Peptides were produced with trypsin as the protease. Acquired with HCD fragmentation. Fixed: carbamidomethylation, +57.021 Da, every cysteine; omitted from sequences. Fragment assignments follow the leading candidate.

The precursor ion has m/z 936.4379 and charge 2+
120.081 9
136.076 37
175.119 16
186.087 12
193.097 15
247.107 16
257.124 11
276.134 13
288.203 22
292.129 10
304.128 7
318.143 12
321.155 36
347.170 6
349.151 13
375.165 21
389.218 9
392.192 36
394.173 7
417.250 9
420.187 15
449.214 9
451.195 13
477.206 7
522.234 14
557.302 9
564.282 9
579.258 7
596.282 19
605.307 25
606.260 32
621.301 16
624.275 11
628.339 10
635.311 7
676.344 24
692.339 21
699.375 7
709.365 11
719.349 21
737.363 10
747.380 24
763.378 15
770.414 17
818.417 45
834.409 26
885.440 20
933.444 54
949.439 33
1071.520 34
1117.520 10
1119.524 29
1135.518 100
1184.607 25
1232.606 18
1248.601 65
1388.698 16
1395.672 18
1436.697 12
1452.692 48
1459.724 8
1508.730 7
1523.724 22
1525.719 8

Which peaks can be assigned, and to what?
175.119: y(1) +R, 288.203: y(2) +L, 564.282: y(4) +M[Oxidation]E, 621.301: y(5) +G, 692.339: y(6) +A, 763.378: y(7) +A, 834.409: y(8) +A, 949.439: y(9) +D, 1135.518: y(10) +W, 1248.601: y(11) +L, 1395.672: y(12) +F, 1452.692: y(13) +G, 1523.724: y(14) +A, 186.087: b(3) +GAG, 349.151: b(4) +Y, 420.187: b(5) +A, 477.206: b(6) +G, 624.275: b(7) +F, 737.363: b(8) +L, 557.302: y(5)-64, 628.339: y(6)-64, 699.375: y(7)-64, 770.414: y(8)-64, 885.440: y(9)-64, 1071.520: y(10)-64, 1184.607: y(11)-64, 1388.698: y(13)-64, 1459.724: y(14)-64, 606.260: b(7)-18, 719.349: b(8)-18, 321.155: a(4), 392.192: a(5), 449.214: a(6), 596.282: a(7), 709.365: a(8), 276.134: int. AGF, 292.129: int. AGY, 389.218: int. AGFL, 120.081: F immonium, 136.076: Y immonium

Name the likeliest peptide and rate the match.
{"GAGYAGFLWDAAAGM[Oxidation]ELR": "very strong, 99%"}

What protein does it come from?
Endonuclease/exonuclease/phosphatase family domain-containing protein 1 (EEPD1, Q7L9B9), residues 348 to 365.

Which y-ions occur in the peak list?
y1, y2, y4, y5, y6, y7, y8, y9, y10, y11, y12, y13 and y14.